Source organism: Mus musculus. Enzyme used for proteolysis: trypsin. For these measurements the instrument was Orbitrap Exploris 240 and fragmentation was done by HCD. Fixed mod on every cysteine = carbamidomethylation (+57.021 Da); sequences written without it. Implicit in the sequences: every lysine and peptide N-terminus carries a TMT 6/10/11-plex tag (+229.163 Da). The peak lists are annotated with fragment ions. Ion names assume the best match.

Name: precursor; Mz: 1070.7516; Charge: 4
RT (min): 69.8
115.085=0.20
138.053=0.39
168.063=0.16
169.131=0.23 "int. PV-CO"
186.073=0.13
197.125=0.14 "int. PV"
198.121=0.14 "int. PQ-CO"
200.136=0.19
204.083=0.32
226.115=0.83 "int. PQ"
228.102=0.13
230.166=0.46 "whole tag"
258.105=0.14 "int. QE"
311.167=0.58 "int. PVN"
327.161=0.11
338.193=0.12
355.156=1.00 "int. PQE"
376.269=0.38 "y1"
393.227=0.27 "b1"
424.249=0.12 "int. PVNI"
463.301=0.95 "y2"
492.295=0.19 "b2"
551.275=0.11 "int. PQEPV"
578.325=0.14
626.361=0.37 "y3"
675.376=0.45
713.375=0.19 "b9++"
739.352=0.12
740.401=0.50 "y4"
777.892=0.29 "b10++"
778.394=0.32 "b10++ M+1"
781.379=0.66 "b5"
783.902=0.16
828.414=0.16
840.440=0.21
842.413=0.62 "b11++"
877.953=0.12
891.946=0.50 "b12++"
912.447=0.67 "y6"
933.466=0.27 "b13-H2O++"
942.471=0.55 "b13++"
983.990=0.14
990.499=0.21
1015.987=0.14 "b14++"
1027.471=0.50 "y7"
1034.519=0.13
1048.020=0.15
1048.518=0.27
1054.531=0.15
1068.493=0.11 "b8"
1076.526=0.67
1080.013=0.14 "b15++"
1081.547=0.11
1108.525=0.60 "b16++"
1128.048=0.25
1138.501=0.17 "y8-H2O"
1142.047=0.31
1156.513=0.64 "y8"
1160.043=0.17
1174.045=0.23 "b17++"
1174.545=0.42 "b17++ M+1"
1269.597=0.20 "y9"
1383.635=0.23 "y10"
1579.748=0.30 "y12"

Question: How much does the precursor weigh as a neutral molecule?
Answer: Result 4278.977 Da; calc: (m/z − 1.00728) × 4.

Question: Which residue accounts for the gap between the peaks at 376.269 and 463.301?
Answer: Observed 87.032, residue mass 87.032, matched to serine (S).

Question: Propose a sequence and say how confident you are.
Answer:
  YVSSDGTEKEEVTM[+15.9949]QGMPQEPVNIEDGDNYSK, probability 99%